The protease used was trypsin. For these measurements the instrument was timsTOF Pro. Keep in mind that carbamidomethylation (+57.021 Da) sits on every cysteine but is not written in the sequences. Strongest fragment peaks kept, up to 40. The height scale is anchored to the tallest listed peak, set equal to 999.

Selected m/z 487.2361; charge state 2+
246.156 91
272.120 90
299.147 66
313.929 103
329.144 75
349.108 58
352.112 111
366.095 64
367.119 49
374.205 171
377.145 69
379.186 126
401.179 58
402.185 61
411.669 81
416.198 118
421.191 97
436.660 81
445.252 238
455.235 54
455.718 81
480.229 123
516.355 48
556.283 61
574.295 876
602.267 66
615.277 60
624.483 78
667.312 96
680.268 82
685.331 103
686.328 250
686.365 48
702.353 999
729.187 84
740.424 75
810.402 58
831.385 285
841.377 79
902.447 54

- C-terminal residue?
  Arginine (R)

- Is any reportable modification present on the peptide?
  No reportable modification.

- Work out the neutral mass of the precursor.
  Mass (neutral) 972.458 Da, computed as (m/z − 1.00728) × 2.

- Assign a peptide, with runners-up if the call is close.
  AAEQEAQAR
Estimated confidence: confident

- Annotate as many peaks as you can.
  246.156,y2
272.120,b3
329.144,internal-AEQ
416.198,y7++
445.252,y4
556.283,y5-H2O
574.295,y5
685.331,y6-NH3
702.353,y6
831.385,y7
902.447,y8